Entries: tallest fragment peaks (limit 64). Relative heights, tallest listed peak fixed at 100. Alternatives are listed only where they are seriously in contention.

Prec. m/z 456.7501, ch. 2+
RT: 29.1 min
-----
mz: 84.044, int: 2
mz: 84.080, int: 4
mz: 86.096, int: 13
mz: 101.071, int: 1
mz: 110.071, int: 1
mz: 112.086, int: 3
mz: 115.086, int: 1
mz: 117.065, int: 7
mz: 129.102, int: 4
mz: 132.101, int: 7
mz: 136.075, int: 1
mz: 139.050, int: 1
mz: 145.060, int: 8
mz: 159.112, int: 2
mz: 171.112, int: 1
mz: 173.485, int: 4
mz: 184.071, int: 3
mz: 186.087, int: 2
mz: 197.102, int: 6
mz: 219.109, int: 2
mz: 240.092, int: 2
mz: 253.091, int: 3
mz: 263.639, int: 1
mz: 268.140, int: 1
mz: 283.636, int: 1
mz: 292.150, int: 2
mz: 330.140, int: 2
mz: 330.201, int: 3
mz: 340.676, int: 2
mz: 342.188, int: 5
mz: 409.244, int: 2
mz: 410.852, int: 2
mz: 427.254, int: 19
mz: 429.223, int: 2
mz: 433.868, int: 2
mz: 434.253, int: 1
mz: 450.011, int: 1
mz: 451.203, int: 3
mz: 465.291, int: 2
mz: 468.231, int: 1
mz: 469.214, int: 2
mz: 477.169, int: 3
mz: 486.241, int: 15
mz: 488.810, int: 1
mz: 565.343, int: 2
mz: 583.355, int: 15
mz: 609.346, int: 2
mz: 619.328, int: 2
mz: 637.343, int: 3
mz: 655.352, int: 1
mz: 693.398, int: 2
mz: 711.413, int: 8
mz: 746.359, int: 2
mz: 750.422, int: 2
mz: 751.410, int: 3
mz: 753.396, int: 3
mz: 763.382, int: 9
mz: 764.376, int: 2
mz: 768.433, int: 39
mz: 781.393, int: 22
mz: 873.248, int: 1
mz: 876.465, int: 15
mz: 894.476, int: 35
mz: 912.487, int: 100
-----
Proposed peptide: GSGQRPPTI
Certainty: very strong
Molecular formula: C38H65N13O13
Calculated monoisotopic mass: 911.4825 Da
Precursor error: +3.5 ppm
Explained intensity: 73%
Backbone bonds with an ion: 7 of 8
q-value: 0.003
Organism: Homo sapiens
Precursor neutral mass: 911.486 Da
Fragment ions: p+ 912.487, y7+ 768.433, b8+ 781.393, y4+ 427.254, y5+ 583.355, b5+ 486.241, imm. L/I 86.096, b8-H2O+ 763.382, y6+ 711.413, b2+ 145.060, y1+ 132.101, a2+ 117.065, int. GQR 342.188, b3-H2O+ 184.071, y7-NH3+ 751.410, y3+ 330.201, a8+ 753.396, imm. R-NH3 112.086, y5-H2O+ 565.343, y7-H2O+ 750.422, int. GQ 186.087, y4-H2O+ 409.244, int. SGQR 429.223, imm. Q-NH3 84.044, b5-NH3+ 469.214, y6-H2O+ 693.398, b4+ 330.140, b7++ 340.676, b6++ 292.150, b6-NH3++ 283.636, b5-H2O+ 468.231, imm. Q 101.071

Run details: Taxonomy: Homo sapiens. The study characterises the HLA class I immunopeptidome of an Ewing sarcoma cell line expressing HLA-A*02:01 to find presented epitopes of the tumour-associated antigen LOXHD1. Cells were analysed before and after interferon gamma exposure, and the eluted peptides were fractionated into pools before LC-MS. Which protease was used? None; the peptides were measured undigested. Measured on Orbitrap Fusion.